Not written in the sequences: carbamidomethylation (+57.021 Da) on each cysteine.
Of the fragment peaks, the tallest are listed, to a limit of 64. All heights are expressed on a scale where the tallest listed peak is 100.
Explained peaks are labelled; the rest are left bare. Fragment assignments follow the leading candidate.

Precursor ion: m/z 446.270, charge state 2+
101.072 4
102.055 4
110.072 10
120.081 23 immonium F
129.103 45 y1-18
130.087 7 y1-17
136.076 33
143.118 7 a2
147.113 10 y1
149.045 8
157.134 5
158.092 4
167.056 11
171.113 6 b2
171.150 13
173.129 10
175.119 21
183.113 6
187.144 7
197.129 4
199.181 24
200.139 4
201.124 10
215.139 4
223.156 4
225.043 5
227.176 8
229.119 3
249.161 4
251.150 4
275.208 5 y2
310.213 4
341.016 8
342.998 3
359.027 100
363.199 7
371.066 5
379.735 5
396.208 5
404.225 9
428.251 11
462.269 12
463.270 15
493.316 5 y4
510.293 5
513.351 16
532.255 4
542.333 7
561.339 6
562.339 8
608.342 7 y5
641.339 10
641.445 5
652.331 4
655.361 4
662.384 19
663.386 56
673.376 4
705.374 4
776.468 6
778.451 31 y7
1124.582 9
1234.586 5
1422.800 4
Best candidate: LGLDFAKK
Estimated confidence: high
Also possible: none
Chemical formula: C42H70N10O11; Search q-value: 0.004; Measured neutral mass: 890.525 Da

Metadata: The sample analysed here came from Trypanosoma brucei. Recorded for this sample: material: cells; time: bloodstream form. Digestion enzyme: trypsin. Source instrument: Q Exactive. The peak lists were processed by MaxQuant, which moves fragments of known charge to their 1+ m/z.